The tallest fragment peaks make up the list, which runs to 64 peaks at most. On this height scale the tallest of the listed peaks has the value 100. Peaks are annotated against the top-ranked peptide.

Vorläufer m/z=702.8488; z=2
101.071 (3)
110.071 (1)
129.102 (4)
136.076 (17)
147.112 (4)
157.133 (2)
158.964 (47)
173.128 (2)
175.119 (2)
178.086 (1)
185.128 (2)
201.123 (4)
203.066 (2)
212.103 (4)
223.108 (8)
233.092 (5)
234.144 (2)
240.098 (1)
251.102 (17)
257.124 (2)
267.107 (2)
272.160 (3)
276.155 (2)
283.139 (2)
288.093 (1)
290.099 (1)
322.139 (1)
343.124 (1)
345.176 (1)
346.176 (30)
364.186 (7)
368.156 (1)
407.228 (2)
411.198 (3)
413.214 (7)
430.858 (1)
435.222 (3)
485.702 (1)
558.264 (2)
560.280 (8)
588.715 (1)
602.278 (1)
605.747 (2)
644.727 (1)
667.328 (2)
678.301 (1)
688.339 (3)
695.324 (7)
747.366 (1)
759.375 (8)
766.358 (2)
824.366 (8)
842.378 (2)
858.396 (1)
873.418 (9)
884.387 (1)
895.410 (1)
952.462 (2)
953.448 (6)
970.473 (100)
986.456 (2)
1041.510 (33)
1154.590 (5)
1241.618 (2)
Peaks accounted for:
147.112: y1 +K
276.155: y2 +E
413.214: y3 +H
560.280: y4 +F
688.339: y5 +Q
759.375: y6 +A
873.418: y7 +N
970.473: y8 +P
1041.510: y9 +A
1154.590: y10 +I
1241.618: y11 +S
251.102: b2 +YS
364.186: b3 +I
435.222: b4 +A
129.102: y1-H2O
952.462: y8-H2O
953.448: y8-NH3
233.092: b2-H2O
346.176: b3-H2O
223.108: a2
407.228: a4
157.133: int IA-CO
173.128: int SI-CO
185.128: int IA
201.123: int SI
212.103: int PN
267.107: int HE
272.160: int SIA
283.139: int APN
411.198: int PNAQ
558.264: int PNAQF
695.324: int PNAQFH
101.071: immonium Q
110.071: immonium H
136.076: immonium Y
Proposed sequence: YSIAPNAQFHEK 99%
Formula: C64H93N17O19
Mass error: -0.2 ppm
Intensity explained: 77%
Backbone bonds with an ion: 11 of 11
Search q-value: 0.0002
Taxon: Nitrososphaera viennensis
Measured neutral mass: 1403.683 Da
Residues whose order the peaks leave open: none

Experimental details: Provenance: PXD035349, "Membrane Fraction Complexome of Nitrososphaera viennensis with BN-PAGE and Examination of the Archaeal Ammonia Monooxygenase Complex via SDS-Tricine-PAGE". Species sampled: Nitrososphaera viennensis EN76. Sample conditions: strain: EN76; material: membrane fraction; medium: freshwater medium with ammonium chloride and pyruvate; setting: continuous bioreactor culture; extract: n-dodecyl-beta-D-maltoside solubilised membrane proteins, gel bands. Peptides were generated by digestion with trypsin. Acquired on Q Exactive HF. Peaks come from MaxQuant's processed lists, in which most multiply charged fragments are given as 1+.